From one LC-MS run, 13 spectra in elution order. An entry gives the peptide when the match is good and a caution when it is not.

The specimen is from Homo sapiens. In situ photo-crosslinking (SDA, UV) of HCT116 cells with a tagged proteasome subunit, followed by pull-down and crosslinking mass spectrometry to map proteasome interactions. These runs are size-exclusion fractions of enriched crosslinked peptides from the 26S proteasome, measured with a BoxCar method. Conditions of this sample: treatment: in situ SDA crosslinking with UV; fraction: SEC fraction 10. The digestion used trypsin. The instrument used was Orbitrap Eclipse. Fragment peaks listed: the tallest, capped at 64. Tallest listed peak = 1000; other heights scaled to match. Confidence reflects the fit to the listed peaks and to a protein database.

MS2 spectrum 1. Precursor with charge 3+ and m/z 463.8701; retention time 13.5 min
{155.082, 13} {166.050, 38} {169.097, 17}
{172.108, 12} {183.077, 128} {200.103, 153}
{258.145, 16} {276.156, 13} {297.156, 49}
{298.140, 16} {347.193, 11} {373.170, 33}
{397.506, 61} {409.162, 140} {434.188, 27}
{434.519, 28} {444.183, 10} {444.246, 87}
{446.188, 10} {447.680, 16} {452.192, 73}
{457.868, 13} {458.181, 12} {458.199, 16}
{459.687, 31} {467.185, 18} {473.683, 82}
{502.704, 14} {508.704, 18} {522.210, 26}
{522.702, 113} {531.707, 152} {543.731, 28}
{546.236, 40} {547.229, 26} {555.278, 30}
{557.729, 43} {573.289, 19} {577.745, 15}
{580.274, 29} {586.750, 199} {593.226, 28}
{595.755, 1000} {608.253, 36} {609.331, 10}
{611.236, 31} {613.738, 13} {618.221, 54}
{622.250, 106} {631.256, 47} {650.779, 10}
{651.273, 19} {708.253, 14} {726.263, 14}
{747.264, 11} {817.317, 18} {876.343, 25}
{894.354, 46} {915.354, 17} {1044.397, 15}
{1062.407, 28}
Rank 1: AQPAQPADEPAEK with a calcium ion in place of two protons (+37.947 Da) (unlocalised) (highly likely)
Fragment matches: y2 = 276.156 | y3 = 347.193 | y4 = 444.246 | y5 = 573.289 | y6 = 726.263 | y8 = 894.354 | y8++ = 447.680 | y10++ = 547.229 | y11++ = 595.755 | y11+++ = 397.506 | b2 = 200.103 | b3 = 297.156 | b8 = 817.317 | y2-H2O = 258.145 | y5-H2O = 555.278 | y6-H2O = 708.253 | y8-H2O = 876.343 | y9-H2O++ = 502.704 | y11-H2O++ = 586.750 | y12-H2O++ = 650.779 | y12-NH3++ = 651.273 | b2-NH3 = 183.077 | a2 = 172.108 | parent-H2O+++ = 457.868 | parent-NH3+++ = 458.199 | int. PA = 169.097 | int. EPA = 298.140 | int. PAQPAD[Cation:Ca] = 618.221

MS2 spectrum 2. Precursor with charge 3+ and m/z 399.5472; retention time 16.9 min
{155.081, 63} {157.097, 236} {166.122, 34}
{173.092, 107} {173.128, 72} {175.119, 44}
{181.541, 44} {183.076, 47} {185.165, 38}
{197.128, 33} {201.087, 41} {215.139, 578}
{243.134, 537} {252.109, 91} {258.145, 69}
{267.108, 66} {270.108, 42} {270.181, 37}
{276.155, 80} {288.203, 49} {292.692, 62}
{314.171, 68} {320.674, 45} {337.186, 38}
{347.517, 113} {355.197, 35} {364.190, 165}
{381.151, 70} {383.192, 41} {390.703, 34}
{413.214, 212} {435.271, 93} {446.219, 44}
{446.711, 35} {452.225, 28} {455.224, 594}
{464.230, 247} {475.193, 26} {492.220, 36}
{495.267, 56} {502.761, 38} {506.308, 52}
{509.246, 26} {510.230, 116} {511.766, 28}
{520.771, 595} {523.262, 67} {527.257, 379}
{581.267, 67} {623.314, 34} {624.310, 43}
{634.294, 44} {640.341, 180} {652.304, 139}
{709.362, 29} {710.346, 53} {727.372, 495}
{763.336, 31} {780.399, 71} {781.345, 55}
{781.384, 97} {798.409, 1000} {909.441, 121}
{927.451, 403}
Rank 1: GVIEASINHEK (almost certain)
Fragment matches: y2 = 276.155 | y3 = 413.214 | y4 = 527.257 | y5 = 640.341 | y5++ = 320.674 | y6 = 727.372 | y6++ = 364.190 | y7 = 798.409 | y8 = 927.451 | y8++ = 464.230 | y9++ = 520.771 | y9+++ = 347.517 | b2 = 157.097 | b3 = 270.181 | y2-H2O = 258.145 | y4-H2O = 509.246 | y4-NH3 = 510.230 | y5-NH3 = 623.314 | y6-H2O = 709.362 | y6-NH3 = 710.346 | y7-H2O = 780.399 | y7-NH3 = 781.384 | y7-H2O++ = 390.703 | y8-H2O = 909.441 | y8-H2O++ = 455.224 | y9-H2O++ = 511.766 | int. EA-CO = 173.092 | int. EA-H2O = 183.076 | int. EA = 201.087 | int. IE-CO = 215.139 | int. IE = 243.134 | int. NH = 252.109 | int. HE = 267.108 | int. IEA = 314.171 | int. NHE = 381.151 | int. SINH = 452.225

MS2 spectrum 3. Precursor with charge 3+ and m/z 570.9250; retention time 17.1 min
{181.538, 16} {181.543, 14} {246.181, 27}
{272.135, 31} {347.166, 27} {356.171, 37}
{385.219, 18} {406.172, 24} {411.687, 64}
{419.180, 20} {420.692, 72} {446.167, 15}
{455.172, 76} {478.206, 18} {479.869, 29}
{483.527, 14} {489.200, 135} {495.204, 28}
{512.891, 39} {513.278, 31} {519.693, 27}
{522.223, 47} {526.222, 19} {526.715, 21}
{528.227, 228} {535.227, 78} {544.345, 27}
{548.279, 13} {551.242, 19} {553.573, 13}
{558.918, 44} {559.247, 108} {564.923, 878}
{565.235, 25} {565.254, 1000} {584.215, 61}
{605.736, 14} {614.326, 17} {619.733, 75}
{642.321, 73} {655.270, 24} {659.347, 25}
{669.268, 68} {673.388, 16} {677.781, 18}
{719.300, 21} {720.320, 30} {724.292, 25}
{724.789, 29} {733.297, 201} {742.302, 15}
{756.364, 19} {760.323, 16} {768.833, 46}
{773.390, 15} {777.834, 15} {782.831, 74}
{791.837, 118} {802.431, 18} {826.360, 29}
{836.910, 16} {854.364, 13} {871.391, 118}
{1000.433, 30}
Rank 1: RDIQENDEEAVQVK plus a calcium ion in place of two protons (+37.947 Da), site not determined (highly likely)
Fragment matches: y2 = 246.181 | y5 = 544.345 | y6++ = 356.171 | y7++ = 420.692 | y8++ = 478.206 | y9++ = 535.227 | y12++ = 720.320 | y13++ = 777.834 | b2 = 272.135 | b3 = 385.219 | b4 = 513.278 | b5 = 642.321 | b6 = 756.364 | b7 = 871.391 | b8 = 1000.433 | b9++ = 584.215 | b10++ = 619.733 | b11++ = 669.268 | b12++ = 733.297 | b13++ = 782.831 | y6-H2O++ = 347.166 | y7-H2O++ = 411.687 | y9-H2O++ = 526.222 | y9-NH3++ = 526.715 | y11-NH3++ = 655.270 | y13-H2O++ = 768.833 | b7-NH3 = 854.364 | b12-H2O++ = 724.292 | b12-NH3++ = 724.789 | a5 = 614.326 | parent-H2O+++ = 564.923 | parent-NH3+++ = 565.254

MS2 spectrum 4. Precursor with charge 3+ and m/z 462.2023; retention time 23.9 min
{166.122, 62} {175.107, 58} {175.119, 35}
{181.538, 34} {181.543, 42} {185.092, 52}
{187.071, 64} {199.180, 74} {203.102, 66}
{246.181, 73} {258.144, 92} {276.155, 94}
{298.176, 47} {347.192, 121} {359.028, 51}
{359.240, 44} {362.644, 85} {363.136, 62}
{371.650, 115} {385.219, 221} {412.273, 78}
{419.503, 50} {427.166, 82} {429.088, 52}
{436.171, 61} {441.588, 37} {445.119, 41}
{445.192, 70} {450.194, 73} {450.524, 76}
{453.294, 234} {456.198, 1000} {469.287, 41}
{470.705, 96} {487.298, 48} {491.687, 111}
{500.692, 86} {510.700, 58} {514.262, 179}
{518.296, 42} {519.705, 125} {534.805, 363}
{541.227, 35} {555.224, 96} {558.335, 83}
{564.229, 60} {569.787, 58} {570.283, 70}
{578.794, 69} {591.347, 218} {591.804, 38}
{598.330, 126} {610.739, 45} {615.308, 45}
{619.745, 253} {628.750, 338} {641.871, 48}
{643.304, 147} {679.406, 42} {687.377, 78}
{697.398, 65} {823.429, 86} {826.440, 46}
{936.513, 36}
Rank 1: RLDEELEDAEK + a calcium ion in place of two protons (+37.947 Da) (site open) (highly likely)
Fragment matches: y2 = 276.155 | y3 = 347.192 | y6++ = 371.650 | y7++ = 436.171 | y8++ = 500.692 | b3 = 385.219 | b4 = 514.262 | b5 = 643.304 | b8++ = 519.705 | b9++ = 555.224 | b10++ = 619.745 | y2-H2O = 258.144 | y4-NH3 = 445.192 | y6-H2O++ = 362.644 | y6-NH3++ = 363.136 | y7-H2O++ = 427.166 | y8-H2O++ = 491.687 | b8-H2O++ = 510.700 | b10-H2O++ = 610.739 | a5 = 615.308 | parent-H2O+++ = 456.198 | int. DA = 187.071

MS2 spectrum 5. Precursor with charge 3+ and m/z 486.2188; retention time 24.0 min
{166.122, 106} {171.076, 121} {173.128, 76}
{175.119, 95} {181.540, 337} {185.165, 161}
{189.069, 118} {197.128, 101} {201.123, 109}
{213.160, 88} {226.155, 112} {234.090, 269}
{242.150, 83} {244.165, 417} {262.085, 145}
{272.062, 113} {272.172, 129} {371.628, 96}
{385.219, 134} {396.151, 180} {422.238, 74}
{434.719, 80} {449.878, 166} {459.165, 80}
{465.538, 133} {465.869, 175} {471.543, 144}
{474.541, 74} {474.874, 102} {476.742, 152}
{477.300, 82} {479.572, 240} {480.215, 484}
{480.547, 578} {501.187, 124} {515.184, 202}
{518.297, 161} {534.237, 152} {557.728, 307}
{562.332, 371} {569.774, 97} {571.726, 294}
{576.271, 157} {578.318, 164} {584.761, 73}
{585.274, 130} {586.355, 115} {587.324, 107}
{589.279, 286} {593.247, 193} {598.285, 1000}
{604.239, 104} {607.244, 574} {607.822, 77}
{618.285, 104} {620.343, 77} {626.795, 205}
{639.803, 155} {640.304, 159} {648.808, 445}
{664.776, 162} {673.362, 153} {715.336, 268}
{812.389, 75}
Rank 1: unassigned

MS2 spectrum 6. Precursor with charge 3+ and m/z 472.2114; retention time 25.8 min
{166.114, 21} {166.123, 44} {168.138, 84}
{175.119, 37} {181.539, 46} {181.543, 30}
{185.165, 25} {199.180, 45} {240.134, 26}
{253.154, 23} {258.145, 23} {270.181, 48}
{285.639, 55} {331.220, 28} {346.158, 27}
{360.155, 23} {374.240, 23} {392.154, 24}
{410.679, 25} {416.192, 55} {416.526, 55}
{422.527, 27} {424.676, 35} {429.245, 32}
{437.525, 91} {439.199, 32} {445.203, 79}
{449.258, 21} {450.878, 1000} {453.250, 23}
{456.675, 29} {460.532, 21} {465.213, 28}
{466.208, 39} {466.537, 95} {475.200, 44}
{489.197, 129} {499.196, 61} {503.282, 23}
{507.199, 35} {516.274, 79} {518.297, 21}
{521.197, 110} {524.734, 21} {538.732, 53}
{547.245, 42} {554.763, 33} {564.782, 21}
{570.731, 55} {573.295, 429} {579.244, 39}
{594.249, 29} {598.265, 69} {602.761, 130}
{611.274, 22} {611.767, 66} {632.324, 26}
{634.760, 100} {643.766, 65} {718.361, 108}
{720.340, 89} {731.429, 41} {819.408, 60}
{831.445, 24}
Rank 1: NQM[Oxidation]LIEEEVQK plus a calcium ion in place of two protons (+37.947 Da), site not determined (less likely)
Fragment matches: y3 = 374.240 | y4 = 503.282 | y5 = 632.324 | y2-NH3 = 258.145 | parent-CH4SO+++ = 450.878 | parent-H2O+++ = 466.208 | parent-NH3+++ = 466.537

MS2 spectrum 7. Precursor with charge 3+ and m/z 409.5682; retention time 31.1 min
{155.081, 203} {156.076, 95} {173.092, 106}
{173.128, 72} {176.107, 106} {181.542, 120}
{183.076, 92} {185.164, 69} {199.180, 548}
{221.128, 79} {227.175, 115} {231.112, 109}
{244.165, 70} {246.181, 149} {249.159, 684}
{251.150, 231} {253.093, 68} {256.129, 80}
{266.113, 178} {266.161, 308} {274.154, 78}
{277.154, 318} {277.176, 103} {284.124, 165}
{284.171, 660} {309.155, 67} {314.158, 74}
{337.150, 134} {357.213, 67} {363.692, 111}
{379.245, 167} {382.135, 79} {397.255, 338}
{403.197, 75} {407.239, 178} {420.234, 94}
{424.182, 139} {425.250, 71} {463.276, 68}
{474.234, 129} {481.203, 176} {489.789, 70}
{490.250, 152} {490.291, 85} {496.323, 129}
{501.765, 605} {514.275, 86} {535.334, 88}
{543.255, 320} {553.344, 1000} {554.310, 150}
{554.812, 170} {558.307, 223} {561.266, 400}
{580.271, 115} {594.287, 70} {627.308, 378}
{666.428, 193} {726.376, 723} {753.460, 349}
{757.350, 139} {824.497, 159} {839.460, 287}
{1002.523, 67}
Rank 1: FT[Dehydrated]ATASLGVIHK (about even); or FTAT[Dehydrated]ASLGVIHK (less likely)
Localization is not certain.
Fragment matches for the leading candidate: y2 = 284.171 | y3 = 397.255 | y4 = 496.323 | y5 = 553.344 | y5++ = 277.176 | y6 = 666.428 | y7 = 753.460 | y8 = 824.497 | y9++ = 463.276 | b2 = 231.112 | b4 = 403.197 | b5 = 474.234 | b6 = 561.266 | y2-H2O = 266.161 | y3-H2O = 379.245 | y10-H2O++ = 489.789 | b6-H2O = 543.255 | a3 = 274.154 | int. T[Dehydrated]AT = 256.129 | int. SLGV = 357.213 | int. GVIH = 407.239 | y10-H2O++ 13C = 490.291

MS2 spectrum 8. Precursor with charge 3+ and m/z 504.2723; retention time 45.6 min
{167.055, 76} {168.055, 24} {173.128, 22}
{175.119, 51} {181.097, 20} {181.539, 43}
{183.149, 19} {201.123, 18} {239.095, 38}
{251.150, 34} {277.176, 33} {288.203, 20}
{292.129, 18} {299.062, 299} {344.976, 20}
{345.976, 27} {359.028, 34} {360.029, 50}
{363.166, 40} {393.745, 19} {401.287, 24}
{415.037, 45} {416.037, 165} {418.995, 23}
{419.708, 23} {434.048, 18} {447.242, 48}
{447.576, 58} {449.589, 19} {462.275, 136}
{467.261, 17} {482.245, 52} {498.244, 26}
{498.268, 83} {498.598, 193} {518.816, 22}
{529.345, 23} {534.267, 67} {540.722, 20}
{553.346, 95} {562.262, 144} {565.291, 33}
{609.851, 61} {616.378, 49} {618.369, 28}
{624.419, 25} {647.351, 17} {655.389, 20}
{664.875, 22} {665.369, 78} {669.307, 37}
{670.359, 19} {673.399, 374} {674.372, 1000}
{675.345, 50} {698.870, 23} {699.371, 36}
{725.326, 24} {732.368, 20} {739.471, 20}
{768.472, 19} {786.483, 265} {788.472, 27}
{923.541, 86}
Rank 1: YQ[Ammonia-loss]EALHLGSQLLR (about even)
Fragment matches: y1 = 175.119 | y2 = 288.203 | y3 = 401.287 | y4 = 529.345 | y5 = 616.378 | y6 = 673.399 | y7 = 786.483 | y7++ = 393.745 | y8 = 923.541 | y8++ = 462.275 | y9++ = 518.816 | y12++ = 674.372 | b6 = 725.326 | b6++ = 363.166 | b7++ = 419.708 | y6-H2O = 655.389 | y7-H2O = 768.472 | y11-H2O++ = 609.851 | y12-H2O++ = 665.369 | parent-H2O+++ = 498.268 | parent-NH3+++ = 498.598 | int. LH = 251.150

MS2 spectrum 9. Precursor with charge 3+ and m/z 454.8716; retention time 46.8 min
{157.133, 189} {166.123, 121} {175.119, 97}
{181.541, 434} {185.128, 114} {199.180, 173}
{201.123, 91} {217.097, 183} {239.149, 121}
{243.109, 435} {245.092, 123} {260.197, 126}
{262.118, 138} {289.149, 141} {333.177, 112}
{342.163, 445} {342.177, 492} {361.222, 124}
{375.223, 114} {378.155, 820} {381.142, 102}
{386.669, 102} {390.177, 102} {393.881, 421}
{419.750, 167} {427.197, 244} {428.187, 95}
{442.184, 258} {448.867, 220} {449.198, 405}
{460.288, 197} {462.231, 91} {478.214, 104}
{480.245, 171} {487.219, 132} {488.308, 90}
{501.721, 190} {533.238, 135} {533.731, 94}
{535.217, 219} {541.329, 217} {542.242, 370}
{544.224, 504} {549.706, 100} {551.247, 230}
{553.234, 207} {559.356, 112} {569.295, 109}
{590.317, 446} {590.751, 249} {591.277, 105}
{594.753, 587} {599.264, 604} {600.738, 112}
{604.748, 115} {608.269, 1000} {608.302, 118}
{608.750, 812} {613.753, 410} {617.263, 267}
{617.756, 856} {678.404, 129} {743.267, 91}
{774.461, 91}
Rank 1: FNQVLDQFGEK, carrying a calcium ion in place of two protons (+37.947 Da) at an undetermined site (highly likely)
Fragment matches: y3 = 333.177 | y4 = 480.245 | y5 = 608.302 | y6++ = 381.142 | y8++ = 487.219 | y9++ = 551.247 | y10++ = 608.269 | b2 = 262.118 | b3 = 390.177 | y4-H2O = 462.231 | y5-NH3 = 591.277 | y6-H2O = 743.267 | y8-H2O++ = 478.214 | y9-H2O++ = 542.242 | y10-H2O++ = 599.264 | b2-NH3 = 245.092 | parent-H2O+++ = 448.867 | parent-NH3+++ = 449.198 | int. NQV = 342.177

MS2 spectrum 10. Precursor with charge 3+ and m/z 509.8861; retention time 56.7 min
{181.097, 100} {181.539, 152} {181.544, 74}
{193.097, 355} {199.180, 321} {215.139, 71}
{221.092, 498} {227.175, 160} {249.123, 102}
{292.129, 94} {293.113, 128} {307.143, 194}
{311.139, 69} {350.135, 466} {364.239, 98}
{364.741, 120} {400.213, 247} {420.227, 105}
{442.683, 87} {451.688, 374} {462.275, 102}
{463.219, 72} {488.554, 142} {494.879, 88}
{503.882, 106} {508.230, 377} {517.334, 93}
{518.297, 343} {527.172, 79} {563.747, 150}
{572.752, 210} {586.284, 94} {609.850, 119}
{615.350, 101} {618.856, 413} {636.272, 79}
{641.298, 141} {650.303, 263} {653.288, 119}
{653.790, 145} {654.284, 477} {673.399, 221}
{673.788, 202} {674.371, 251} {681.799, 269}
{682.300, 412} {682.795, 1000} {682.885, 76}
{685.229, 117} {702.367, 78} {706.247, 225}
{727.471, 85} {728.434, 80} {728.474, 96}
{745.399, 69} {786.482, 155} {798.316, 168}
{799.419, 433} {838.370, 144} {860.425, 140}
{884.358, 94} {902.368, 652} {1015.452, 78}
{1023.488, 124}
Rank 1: YGYEIPVDM[Oxidation]LC[Carbamidomethyl]K, carrying an aluminium ion in place of three protons (+23.958 Da) at an undetermined site (highly likely)
Fragment matches: y2 = 307.143 | y3 = 420.227 | y5 = 706.247 | y7 = 902.368 | y7++ = 451.688 | y8 = 1015.452 | y8++ = 508.230 | y9++ = 572.752 | y10++ = 654.284 | y11++ = 682.795 | b2 = 221.092 | y7-CH4SO = 838.370 | y7-H2O = 884.358 | y7-H2O++ = 442.683 | y9-H2O++ = 563.747 | y11-H2O++ = 673.788 | a2 = 193.097 | parent-CH4SO+++ = 488.554 | parent-H2O+++ = 503.882 | int. YE = 293.113 | int. GYE = 350.135 | int. GYEI = 463.219

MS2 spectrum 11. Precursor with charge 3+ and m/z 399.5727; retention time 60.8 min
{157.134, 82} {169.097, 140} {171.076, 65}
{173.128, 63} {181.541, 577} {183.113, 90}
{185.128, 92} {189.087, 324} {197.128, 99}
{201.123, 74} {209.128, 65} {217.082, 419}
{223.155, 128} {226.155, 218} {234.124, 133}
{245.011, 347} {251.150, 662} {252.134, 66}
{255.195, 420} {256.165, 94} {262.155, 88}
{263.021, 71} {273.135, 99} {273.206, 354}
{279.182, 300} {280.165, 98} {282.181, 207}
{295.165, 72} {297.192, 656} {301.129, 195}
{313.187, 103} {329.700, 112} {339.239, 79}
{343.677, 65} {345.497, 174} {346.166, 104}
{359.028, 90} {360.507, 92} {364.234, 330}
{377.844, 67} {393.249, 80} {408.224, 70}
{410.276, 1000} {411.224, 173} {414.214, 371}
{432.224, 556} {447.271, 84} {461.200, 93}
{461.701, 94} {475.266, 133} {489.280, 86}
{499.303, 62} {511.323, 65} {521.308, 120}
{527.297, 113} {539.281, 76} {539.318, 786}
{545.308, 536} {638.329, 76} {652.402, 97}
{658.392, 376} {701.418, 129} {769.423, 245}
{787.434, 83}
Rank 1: KPALELLHYL (almost certain)
Fragment matches: y2 = 295.165 | y3 = 432.224 | y4 = 545.308 | y5 = 658.392 | y5++ = 329.700 | y6 = 787.434 | b2 = 226.155 | b3 = 297.192 | b4 = 410.276 | b5 = 539.318 | b6 = 652.402 | y3-H2O = 414.214 | y4-H2O = 527.297 | y6-H2O = 769.423 | b2-NH3 = 209.128 | b3-H2O = 279.182 | b3-NH3 = 280.165 | b4-NH3 = 393.249 | b4-NH3++ = 197.128 | b5-H2O = 521.308 | a5 = 511.323 | int. AL-CO = 157.134 | int. PA = 169.097 | int. AL = 185.128 | int. LH-CO = 223.155 | int. LH = 251.150 | int. HY-CO = 273.135 | int. PAL = 282.181 | int. HY = 301.129 | int. LLH = 364.234 | int. PALE = 411.224

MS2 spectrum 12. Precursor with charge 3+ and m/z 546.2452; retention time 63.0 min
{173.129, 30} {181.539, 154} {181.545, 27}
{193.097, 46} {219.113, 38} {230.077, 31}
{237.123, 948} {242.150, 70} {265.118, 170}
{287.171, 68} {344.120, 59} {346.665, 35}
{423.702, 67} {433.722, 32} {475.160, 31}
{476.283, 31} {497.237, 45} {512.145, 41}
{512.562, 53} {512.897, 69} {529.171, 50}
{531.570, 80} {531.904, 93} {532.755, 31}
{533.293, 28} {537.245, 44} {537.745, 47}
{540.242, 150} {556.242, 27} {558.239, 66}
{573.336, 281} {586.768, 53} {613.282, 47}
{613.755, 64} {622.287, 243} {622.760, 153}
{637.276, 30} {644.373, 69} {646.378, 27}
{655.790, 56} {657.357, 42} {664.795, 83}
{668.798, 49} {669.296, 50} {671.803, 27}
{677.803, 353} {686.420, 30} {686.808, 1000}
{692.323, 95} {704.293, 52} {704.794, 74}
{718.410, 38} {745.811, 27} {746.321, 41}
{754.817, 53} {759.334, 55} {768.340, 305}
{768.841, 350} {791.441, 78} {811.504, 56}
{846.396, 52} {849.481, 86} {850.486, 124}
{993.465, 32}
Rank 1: no confident match

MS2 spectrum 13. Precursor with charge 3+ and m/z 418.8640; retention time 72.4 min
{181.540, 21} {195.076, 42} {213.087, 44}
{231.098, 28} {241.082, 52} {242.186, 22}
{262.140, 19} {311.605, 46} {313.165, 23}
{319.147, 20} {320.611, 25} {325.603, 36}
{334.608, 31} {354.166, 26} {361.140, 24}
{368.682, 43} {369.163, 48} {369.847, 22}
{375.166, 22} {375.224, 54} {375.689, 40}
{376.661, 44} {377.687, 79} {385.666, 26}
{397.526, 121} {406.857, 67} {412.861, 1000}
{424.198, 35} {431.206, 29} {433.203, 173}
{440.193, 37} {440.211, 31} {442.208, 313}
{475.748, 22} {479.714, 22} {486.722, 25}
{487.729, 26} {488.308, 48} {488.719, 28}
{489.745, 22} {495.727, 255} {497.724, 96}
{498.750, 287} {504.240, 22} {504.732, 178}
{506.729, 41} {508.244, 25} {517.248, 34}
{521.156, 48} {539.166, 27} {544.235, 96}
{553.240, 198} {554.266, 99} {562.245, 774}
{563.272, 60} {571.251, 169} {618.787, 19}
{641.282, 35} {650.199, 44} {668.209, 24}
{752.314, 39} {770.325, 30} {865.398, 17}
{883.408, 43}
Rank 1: EELEEVIKDI + a calcium ion in place of two protons (+37.947 Da) (site open) (highly likely)
Fragment matches: y3 = 375.224 | y4 = 488.308 | y6++ = 377.687 | y7 = 883.408 | y7++ = 442.208 | y8++ = 498.750 | y9++ = 563.272 | b5 = 668.209 | b8++ = 504.732 | b9++ = 562.245 | y6-H2O++ = 368.682 | y7-H2O = 865.398 | y7-H2O++ = 433.203 | y8-H2O++ = 489.745 | y9-H2O++ = 554.266 | b2-H2O = 241.082 | b3-H2O = 354.166 | b5-H2O = 650.199 | b8-H2O++ = 495.727 | b9-H2O++ = 553.240 | a2 = 231.098 | parent-H2O+++ = 412.861 | int. IK = 242.186 | int. E[Cation:Ca]VIK = 508.244 | int. ELEE[Cation:Ca] = 539.166